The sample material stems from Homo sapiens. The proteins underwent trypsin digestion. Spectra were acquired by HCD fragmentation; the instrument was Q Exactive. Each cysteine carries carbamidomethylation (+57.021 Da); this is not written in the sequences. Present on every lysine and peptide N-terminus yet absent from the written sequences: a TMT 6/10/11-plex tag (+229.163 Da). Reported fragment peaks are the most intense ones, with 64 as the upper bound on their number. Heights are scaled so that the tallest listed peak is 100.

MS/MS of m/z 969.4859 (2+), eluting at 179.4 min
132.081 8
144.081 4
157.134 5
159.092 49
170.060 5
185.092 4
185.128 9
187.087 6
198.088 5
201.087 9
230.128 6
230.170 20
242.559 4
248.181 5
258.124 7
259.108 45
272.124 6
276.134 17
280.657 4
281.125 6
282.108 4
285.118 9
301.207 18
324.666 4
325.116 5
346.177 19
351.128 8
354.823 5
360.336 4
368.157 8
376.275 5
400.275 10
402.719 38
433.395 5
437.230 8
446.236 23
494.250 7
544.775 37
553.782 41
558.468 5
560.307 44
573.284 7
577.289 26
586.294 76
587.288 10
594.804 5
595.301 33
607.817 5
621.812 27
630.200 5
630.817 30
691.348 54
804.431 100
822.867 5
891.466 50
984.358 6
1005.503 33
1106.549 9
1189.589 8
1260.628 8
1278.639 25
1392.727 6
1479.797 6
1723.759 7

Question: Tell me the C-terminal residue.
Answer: Alanine, i.e. A.

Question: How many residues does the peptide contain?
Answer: Length: 16 residues.

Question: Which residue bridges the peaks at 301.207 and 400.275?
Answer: Measured gap 99.068 versus residue mass 99.068: a match to valine (V).

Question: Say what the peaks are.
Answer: 159.092 (imm(W)), 230.170 (cleaved tag), 258.124 (y2-H2O), 272.124 (AEA internal), 276.134 (y2), 301.207 (b1), 400.275 (b2), 560.307 (b3), 691.348 (b4), 804.431 (b5), 891.466 (b6), 1005.503 (b7), 1106.549 (b8), 1189.589 (b9-H2O), 1260.628 (b10-H2O), 1278.639 (b10)

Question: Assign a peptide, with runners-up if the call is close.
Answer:
#1 AVCMLSNTTAIAEAWA	very strong, 99%